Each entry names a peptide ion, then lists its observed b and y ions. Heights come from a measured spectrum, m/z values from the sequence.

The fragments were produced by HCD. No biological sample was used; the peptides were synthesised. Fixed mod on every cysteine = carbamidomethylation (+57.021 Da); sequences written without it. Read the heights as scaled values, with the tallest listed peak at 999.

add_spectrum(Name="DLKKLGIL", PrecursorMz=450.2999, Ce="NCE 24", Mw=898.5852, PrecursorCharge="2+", ions=[(132.102, 134, "y1"), (229.118, 145, "b2"), (245.186, 28, "y2"), (302.207, 7, "y3"), (336.244, 158, "y6²⁺"), (357.213, 20, "b3"), (384.753, 107, "b7²⁺"), (392.786, 999, "y7²⁺"), (415.292, 12, "y4"), (485.308, 14, "b4"), (543.386, 121, "y5"), (598.392, 30, "b5"), (655.414, 18, "b6"), (671.481, 310, "y6"), (768.498, 67, "b7")])

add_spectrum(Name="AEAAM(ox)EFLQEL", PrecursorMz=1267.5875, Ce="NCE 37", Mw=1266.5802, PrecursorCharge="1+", ions=[(132.102, 123, "y1"), (201.087, 593, "b2"), (272.124, 999, "b3"), (343.161, 429, "b4"), (490.197, 254, "b5"), (619.239, 265, "b6"), (766.308, 82, "b7")])

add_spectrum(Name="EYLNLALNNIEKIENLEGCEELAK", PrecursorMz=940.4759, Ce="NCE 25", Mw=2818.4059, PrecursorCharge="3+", ions=[(147.113, 178, "y1"), (218.150, 146, "y2"), (331.234, 167, "y3"), (406.197, 999, "b3"), (589.319, 106, "y5"), (633.324, 229, "b5"), (704.361, 79, "b6"), (749.350, 125, "y6"), (764.922, 74, "b13²⁺"), (766.885, 158, "y13²⁺"), (806.371, 621, "y7"), (817.445, 231, "b7"), (831.406, 172, "y14²⁺"), (886.465, 161, "b15²⁺"), (931.488, 264, "b8"), (935.414, 792, "y8"), (1001.991, 956, "y17²⁺"), (1048.498, 238, "y9"), (1094.052, 620, "y19²⁺"), (1162.541, 351, "y10"), (1207.615, 479, "y21²⁺"), (1291.583, 250, "y11"), (1404.667, 150, "y12")])

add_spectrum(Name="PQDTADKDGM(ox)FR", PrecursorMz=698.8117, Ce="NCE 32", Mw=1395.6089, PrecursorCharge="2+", ions=[(175.119, 158, "y1"), (226.119, 999, "b2"), (322.187, 76, "y2"), (341.146, 694, "b3"), (442.193, 202, "b4"), (513.230, 82, "b5"), (526.244, 552, "y4"), (528.743, 163, "y9²⁺"), (586.256, 280, "y10²⁺"), (628.257, 289, "b6"), (641.271, 484, "y5"), (650.285, 354, "y11²⁺"), (756.352, 61, "b7"), (769.366, 421, "y6"), (871.379, 127, "b8"), (884.393, 368, "y7"), (955.430, 298, "y8"), (1056.478, 314, "y9"), (1171.505, 697, "y10"), (1299.563, 78, "y11")])

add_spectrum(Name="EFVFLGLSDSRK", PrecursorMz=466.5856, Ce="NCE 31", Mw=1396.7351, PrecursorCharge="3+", ions=[(147.113, 74, "y1"), (277.118, 117, "b2"), (296.656, 127, "y5²⁺"), (353.198, 105, "y6²⁺"), (381.709, 749, "y7²⁺"), (390.246, 272, "y3"), (438.251, 826, "y8²⁺"), (505.273, 187, "y4"), (511.785, 999, "y9²⁺"), (561.319, 283, "y10²⁺"), (592.305, 621, "y5"), (705.389, 151, "y6"), (762.410, 953, "y7"), (875.495, 244, "y8"), (1022.563, 34, "y9")])

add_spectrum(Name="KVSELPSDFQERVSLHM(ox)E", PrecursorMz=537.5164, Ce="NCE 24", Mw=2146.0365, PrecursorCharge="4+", ions=[(148.060, 134, "y1"), (295.096, 41, "y2"), (327.695, 20, "b6²⁺"), (371.211, 22, "b7²⁺"), (431.208, 24, "y10³⁺"), (432.155, 19, "y3"), (444.245, 344, "b4"), (508.745, 27, "y8²⁺"), (530.912, 999, "y13³⁺"), (557.329, 470, "b5"), (568.607, 15, "y14³⁺"), (572.774, 79, "y9²⁺"), (646.309, 131, "y10²⁺"), (673.654, 11, "y17³⁺"), (703.822, 149, "y11²⁺"), (741.414, 37, "b7"), (747.338, 330, "y12²⁺"), (795.865, 402, "y13²⁺"), (856.441, 35, "b8")])

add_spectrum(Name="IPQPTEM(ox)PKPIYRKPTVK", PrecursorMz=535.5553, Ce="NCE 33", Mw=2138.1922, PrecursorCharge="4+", ions=[(147.113, 133, "y1"), (211.144, 105, "b2"), (442.947, 29, "y11³⁺"), (551.343, 87, "y9²⁺"), (568.655, 53, "y14³⁺"), (601.006, 999, "y15³⁺"), (632.013, 71, "b16³⁺"), (663.916, 129, "y11²⁺"), (676.043, 42, "y17³⁺"), (801.955, 49, "y13²⁺"), (852.479, 43, "y14²⁺"), (901.006, 218, "y15²⁺"), (1101.678, 61, "y9")])

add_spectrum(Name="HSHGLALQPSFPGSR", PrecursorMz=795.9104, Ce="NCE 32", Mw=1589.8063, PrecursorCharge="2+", ions=[(175.119, 173, "y1"), (225.098, 474, "b2"), (416.225, 235, "y4"), (532.263, 115, "b5"), (603.300, 177, "b6"), (683.865, 762, "y13²⁺"), (727.381, 245, "y14²⁺"), (747.378, 964, "y7"), (844.442, 265, "b8"), (875.437, 383, "y8"), (988.521, 389, "y9"), (1059.558, 523, "y10"), (1172.642, 219, "y11"), (1229.664, 999, "y12"), (1366.723, 505, "y13")])

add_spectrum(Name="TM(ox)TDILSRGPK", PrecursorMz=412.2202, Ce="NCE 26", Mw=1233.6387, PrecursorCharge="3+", ions=[(147.113, 21, "y1"), (244.166, 18, "y2"), (249.090, 148, "b2"), (272.664, 26, "y5²⁺"), (301.187, 34, "y3"), (329.206, 77, "y6²⁺"), (350.138, 7, "b3"), (385.748, 262, "y7²⁺"), (443.261, 155, "y8²⁺"), (457.288, 30, "y4"), (465.165, 63, "b4"), (493.785, 999, "y9²⁺"), (496.247, 41, "b9²⁺"), (544.320, 275, "y5"), (544.774, 17, "b10²⁺"), (567.303, 372, "y10²⁺"), (578.249, 32, "b5"), (657.404, 232, "y6"), (770.488, 98, "y7"), (885.515, 62, "y8")])

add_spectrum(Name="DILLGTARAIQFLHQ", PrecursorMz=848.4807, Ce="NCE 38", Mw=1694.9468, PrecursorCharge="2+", ions=[(147.076, 291, "y1"), (229.118, 718, "b2"), (284.135, 999, "y2"), (342.202, 408, "b3"), (397.219, 93, "y3"), (420.751, 9, "b8²⁺"), (455.286, 48, "b4"), (456.269, 21, "b9²⁺"), (512.308, 17, "b5"), (512.811, 9, "b10²⁺"), (544.288, 57, "y4"), (576.840, 19, "b11²⁺"), (613.356, 17, "b6"), (621.341, 11, "y11²⁺"), (650.375, 21, "b12²⁺"), (672.346, 18, "y5"), (677.883, 21, "y12²⁺"), (734.425, 25, "y13²⁺"), (775.446, 22, "b14²⁺"), (785.430, 10, "y6"), (840.494, 67, "b8"), (856.468, 17, "y7"), (911.531, 78, "b9"), (1012.569, 20, "y8"), (1024.615, 115, "b10"), (1083.606, 27, "y9"), (1152.674, 271, "b11"), (1241.675, 196, "y11"), (1299.742, 259, "b12"), (1354.759, 104, "y12"), (1412.826, 204, "b13"), (1467.843, 25, "y13")])

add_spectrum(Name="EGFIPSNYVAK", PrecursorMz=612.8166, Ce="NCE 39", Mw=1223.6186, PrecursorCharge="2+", ions=[(147.113, 219, "y1"), (187.071, 910, "b2"), (218.150, 177, "y2"), (317.218, 157, "y3"), (334.140, 525, "b3"), (389.708, 185, "y7²⁺"), (480.282, 131, "y4"), (594.325, 110, "y5"), (681.357, 225, "y6"), (778.409, 999, "y7"), (891.493, 77, "y8")])

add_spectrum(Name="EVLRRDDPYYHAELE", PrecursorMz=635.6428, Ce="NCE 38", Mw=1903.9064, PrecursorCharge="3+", ions=[(148.060, 101, "y1"), (229.118, 14, "b2"), (261.145, 64, "y2"), (327.706, 16, "b5²⁺"), (385.219, 135, "b6²⁺"), (390.187, 2, "y3"), (442.733, 999, "b7²⁺"), (461.224, 2, "y4"), (491.259, 16, "b8²⁺"), (498.303, 9, "b4"), (572.791, 128, "b9²⁺"), (598.283, 15, "y5"), (654.323, 430, "b10²⁺"), (722.852, 99, "b11²⁺"), (758.371, 25, "b12²⁺"), (769.432, 13, "b6"), (822.892, 31, "b13²⁺"), (884.458, 48, "b7"), (1021.463, 8, "y8"), (1144.575, 3, "b9"), (1307.638, 4, "b10")])